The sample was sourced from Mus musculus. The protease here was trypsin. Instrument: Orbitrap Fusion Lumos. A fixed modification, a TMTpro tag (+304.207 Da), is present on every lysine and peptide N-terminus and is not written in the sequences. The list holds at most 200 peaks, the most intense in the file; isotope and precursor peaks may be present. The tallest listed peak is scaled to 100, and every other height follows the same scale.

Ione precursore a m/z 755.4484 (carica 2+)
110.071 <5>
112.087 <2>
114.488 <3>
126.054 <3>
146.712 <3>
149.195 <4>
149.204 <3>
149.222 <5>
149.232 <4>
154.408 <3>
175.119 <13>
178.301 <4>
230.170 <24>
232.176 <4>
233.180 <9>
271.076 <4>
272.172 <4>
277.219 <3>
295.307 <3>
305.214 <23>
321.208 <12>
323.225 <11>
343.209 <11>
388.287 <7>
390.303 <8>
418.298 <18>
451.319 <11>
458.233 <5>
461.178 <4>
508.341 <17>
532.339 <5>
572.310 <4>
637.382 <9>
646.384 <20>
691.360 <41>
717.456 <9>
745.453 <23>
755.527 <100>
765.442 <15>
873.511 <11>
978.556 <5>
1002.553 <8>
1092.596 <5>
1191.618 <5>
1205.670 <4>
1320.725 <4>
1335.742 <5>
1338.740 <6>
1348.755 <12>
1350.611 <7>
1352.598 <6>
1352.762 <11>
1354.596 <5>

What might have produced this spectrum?
LNNVQEGK (confidence 0.99)

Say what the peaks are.
- 305.214: cleaved tag
- 390.303: a1
- 418.298: b1
- 451.319: y1
- 508.341: y2
- 532.339: b2
- 637.382: y3
- 646.384: b3
- 717.456: a4
- 745.453: b4
- 765.442: y4
- 873.511: b5
- 978.556: y6
- 1002.553: b6
- 1092.596: y7